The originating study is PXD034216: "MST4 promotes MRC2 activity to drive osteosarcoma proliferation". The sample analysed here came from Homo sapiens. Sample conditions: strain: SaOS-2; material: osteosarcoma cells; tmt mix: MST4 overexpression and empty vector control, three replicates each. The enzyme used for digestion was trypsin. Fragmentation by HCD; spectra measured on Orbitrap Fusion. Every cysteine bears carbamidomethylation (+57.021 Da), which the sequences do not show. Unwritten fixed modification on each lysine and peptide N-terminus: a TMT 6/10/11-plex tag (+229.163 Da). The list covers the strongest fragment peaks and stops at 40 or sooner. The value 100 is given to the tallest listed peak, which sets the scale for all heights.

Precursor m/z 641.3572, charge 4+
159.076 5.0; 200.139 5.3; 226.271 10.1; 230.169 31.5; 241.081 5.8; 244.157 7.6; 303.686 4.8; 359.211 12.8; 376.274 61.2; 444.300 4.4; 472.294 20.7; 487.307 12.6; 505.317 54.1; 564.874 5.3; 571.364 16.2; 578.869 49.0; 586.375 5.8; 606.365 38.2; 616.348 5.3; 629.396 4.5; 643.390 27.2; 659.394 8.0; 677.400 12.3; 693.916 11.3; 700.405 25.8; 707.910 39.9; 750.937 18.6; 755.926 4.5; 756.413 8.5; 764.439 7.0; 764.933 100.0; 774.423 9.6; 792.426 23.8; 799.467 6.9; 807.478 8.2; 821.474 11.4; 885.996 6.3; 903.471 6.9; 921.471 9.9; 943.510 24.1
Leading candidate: EIVEVKEENIEDATEK (0.99)
Elemental formula: C103[13C]12H191N22[15N]3O39; Mass error: -1.9 ppm; Bonds covered: 15 of 15; Taxon: Homo sapiens
Interpreted peaks: 376.274 (y_1); 505.317 (y_2); 606.365 (y_3); 303.686 (y_3^2+); 677.400 (y_4); 792.426 (y_5); 921.471 (y_6); 359.211 (b_1); 472.294 (b_2); 571.364 (b_3); 700.405 (b_4); 799.467 (b_5); 578.869 (b_6^2+); 643.390 (b_7^2+); 707.910 (b_8^2+); 764.933 (b_9^2+); 821.474 (b_10^2+); 885.996 (b_11^2+); 943.510 (b_12^2+); 487.307 (y_2-H2O); 244.157 (y_2-H2O^2+); 659.394 (y_4-H2O); 774.423 (y_5-H2O); 755.926 (b_9-H2O^2+); 756.413 (b_9-NH3^2+); 444.300 (a_2); 586.375 (internal-EVK); 616.348 (internal-KEE); 230.169 (tag ion)